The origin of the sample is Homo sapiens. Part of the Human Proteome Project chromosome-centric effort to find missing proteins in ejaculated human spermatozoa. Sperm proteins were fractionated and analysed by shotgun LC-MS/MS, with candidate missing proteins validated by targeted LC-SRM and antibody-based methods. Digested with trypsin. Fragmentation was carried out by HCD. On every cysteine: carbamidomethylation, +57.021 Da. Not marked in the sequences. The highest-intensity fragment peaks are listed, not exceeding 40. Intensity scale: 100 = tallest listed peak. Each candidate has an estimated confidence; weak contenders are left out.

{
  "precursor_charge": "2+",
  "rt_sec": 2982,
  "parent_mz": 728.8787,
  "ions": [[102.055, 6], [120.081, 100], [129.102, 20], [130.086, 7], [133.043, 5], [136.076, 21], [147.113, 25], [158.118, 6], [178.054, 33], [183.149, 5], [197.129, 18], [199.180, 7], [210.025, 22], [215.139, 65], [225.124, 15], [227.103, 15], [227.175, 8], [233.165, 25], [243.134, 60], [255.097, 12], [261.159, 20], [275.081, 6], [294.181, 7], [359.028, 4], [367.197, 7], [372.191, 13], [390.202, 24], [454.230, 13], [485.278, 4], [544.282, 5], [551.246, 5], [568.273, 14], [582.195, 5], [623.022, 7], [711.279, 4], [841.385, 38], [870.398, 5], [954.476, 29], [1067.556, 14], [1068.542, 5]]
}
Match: ELFLLICNSGYK
Chance of being right: 99%
PTMs: only the fixed ones | Error: -0.2 ppm | Bonds covered: 8 of 11 | From protein: Cilia- and flagella-associated protein 251 (CFAP251, Q8TBY9) | Residues: 808-819 | Species: Homo sapiens | Observed mass: 1455.743 Da
Matched peaks: 120.081 is imm. F; 215.139 is a2+; 243.134 is b2+; 841.385 is y7+; 954.476 is y8+; 233.165 is int LF-CO; 147.113 is y1+; 390.202 is b3+; 136.076 is imm. Y; 129.102 is y1-H2O+; 261.159 is int LF; 225.124 is b2-H2O+; 1067.556 is y9+; 568.273 is y5+; 372.191 is b3-H2O+; 454.230 is y4+; 227.175 is int LL; 199.180 is int LL-CO; 367.197 is y3+; 130.086 is y1-NH3+; 102.055 is a1+; 275.081 is int CN; 133.043 is imm. C(cam); 551.246 is y5-NH3+; 711.279 is y6-NH3+; 485.278 is b4-H2O+